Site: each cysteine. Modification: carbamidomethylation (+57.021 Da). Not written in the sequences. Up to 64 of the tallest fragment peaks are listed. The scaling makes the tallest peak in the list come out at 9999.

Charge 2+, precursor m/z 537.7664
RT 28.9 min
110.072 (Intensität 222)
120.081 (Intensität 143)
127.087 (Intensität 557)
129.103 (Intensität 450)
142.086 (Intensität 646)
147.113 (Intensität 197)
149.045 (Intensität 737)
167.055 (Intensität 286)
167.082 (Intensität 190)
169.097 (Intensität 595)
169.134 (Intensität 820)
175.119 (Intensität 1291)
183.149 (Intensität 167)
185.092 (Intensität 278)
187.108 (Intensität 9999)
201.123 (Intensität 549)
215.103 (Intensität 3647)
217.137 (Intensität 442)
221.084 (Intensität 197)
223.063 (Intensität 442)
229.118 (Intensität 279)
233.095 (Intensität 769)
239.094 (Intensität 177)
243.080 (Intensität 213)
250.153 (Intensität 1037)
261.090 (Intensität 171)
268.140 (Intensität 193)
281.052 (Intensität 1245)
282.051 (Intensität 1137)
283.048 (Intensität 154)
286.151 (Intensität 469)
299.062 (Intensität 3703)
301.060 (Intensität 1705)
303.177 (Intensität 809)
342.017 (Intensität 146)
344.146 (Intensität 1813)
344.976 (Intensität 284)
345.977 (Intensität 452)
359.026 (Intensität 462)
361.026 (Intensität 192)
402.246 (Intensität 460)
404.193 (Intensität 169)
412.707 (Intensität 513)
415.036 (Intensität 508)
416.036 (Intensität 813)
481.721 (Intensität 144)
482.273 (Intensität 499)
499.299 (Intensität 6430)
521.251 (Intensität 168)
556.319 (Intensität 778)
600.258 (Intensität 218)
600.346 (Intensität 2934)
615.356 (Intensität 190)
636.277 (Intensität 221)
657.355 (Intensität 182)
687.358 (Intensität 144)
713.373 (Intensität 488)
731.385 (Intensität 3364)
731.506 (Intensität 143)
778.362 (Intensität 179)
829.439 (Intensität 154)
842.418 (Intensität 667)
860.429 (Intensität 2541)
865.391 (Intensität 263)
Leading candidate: DVEMTPVQR, probability 99%
Modifications: none
Error: +0.7 ppm
Share of listed intensity explained: 65%
Source protein: Lethal(2) giant larvae protein homolog 1 (LLGL1, Q15334)
Position in protein: 700-708
Peak annotations: y1 = 175.12, a2 = 187.11, int. VE-CO = 201.12, b2 = 215.10, int. VE = 229.12, int. MT = 233.10, int. EM-H2O = 243.08, y4²⁺ = 250.15, int. EM = 261.09, y2-NH3 = 286.15, y2 = 303.18, b3 = 344.15, y3 = 402.25, y4-NH3 = 482.27, y4 = 499.30, y5 = 600.35, y6-H2O = 713.37, y6 = 731.39, y7-H2O = 842.42, y7 = 860.43

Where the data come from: Taxonomy: Homo sapiens. Ion dissociation was performed by HCD.